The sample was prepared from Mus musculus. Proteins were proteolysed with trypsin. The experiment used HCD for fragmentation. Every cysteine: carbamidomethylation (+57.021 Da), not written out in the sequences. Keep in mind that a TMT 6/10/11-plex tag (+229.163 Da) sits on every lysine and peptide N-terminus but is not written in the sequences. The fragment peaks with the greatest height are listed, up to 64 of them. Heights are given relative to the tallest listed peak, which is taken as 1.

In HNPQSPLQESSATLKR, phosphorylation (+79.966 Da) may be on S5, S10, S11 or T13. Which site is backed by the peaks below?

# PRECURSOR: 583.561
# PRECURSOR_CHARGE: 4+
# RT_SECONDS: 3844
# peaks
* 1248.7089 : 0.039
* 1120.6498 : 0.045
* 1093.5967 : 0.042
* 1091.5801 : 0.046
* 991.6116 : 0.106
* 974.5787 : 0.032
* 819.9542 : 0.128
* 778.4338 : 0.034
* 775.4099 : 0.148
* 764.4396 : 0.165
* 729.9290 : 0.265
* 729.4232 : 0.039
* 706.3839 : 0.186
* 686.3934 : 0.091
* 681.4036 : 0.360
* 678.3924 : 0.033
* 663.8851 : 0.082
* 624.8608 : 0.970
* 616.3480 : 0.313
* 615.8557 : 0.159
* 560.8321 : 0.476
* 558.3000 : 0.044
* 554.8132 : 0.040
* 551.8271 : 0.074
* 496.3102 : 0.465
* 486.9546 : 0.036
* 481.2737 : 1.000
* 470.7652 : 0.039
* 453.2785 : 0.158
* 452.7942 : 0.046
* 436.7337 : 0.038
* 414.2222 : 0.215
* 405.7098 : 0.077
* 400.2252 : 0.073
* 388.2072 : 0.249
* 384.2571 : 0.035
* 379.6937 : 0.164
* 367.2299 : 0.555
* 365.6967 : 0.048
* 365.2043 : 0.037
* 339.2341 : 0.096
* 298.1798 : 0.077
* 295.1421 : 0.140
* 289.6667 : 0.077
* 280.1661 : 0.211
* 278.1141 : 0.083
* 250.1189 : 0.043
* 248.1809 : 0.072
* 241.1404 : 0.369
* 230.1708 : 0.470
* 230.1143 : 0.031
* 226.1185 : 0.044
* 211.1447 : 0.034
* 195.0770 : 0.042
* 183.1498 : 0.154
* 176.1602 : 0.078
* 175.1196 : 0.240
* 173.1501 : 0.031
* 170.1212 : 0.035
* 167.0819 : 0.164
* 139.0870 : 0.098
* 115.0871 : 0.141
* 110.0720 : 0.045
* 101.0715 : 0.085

Position of the modification: S5. Written out: HNPQS[Phospho]PLQESSATLKR. Take y7^2+ at 496.3102, y8^2+ at 560.8321 and y9^2+ at 624.8608: this evidence fits S5 and not S10. S5 accounts for y7^2+ at 496.3102, y8^2+ at 560.8321 and y9^2+ at 624.8608, which S11 cannot do. S5 accounts for y7^2+ at 496.3102, y8^2+ at 560.8321 and y9^2+ at 624.8608, which T13 cannot do.

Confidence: 0.99
Ions assigned: 101.07 = immonium Q, 110.07 = immonium H, 175.12 = y1, 183.15 = int(PL-CO), 211.14 = int(PL), 226.12 = int(PQ), 230.17 = tag ion, 241.14 = b2^2+, 289.67 = b3^2+, 339.23 = a1, 367.23 = b1, 388.21 = b5-H3PO4^2+, 436.73 = b6-H3PO4^2+, 452.79 = y6^2+, 453.28 = a2, 481.27 = b2, 486.95 = y11^3+, 496.31 = y7^2+, 551.83 = y8-H2O^2+, 560.83 = y8^2+, 615.86 = y9-H2O^2+, 616.35 = y9-NH3^2+, 624.86 = y9^2+, 678.39 = a4, 681.40 = y10^2+, 706.38 = b4, 729.93 = y11^2+, 764.44 = y12-H3PO4^2+, 775.41 = b5-H3PO4, 974.58 = y7-NH3, 991.61 = y7, 1120.65 = y8, 1248.71 = y9